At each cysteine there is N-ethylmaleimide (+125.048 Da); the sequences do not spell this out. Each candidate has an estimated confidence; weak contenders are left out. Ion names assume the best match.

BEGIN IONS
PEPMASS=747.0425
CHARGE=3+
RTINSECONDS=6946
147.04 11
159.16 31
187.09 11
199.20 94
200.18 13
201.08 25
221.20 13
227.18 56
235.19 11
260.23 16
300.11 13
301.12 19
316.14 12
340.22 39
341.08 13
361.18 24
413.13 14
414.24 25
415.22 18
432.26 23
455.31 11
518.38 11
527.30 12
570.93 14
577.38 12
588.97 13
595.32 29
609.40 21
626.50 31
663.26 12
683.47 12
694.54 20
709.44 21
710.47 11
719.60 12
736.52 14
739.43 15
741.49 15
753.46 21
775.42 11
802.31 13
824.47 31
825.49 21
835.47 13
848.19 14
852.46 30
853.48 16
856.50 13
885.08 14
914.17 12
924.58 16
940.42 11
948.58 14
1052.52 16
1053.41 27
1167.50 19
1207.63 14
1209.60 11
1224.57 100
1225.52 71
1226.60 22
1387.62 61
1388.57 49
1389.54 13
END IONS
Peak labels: y1 (147.04); immonium W (159.16); a2 (199.20); b2 (227.18); y2 (260.23); b3 (340.22); y3 (361.18); y4-H2O (414.24); y4 (432.26); y5-H2O (577.38); y5 (595.32); y11^2+ (694.54); y6 (709.44); y6 iso1 (710.47); b6-NH3 (736.52); b6 (753.46); y7 (824.47); y7 iso1 (825.49); b7-NH3 (835.47); b7 (852.46); b7 iso1 (853.48); b15^2+ (940.42); y8 (1052.52); y9 (1167.50); y10 (1224.57); y10 iso1 (1225.52); y11 (1387.62); y11 iso1 (1388.57)
Rank 1: LILLWNVYGDCDNYATLK
ID confidence: very strong, 99%
Chemical formula: C104H155N23O30S; Mass error: +1.2 ppm; Share of listed intensity explained: 62%; Bond coverage: 14 of 17; Order taken from the database: L4-N6

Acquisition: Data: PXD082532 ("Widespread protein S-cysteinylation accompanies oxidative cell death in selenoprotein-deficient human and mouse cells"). Species in the dataset: Homo sapiens and Mus musculus. The study asks whether disrupting selenocysteine metabolism upstream of GPX4 drives oxidative cell death, measuring protein S-cysteinylation. PSTK-knockout human HT-1080 cells and Txnrd1-knockout mouse Pfa1 cells were treated with or without buthionine sulfoximine to deplete glutathione, in the presence of liproxstatin-1, and cysteinylated, NEM-capped and unmodified cysteines were quantified in the same run. Sample conditions: extract: in-gel tryptic digest. Protein cleavage by trypsin. MS2 spectra: HCD, acquired on Orbitrap Fusion Lumos. Fragment masses are of low resolution, good to about 0.5 m/z.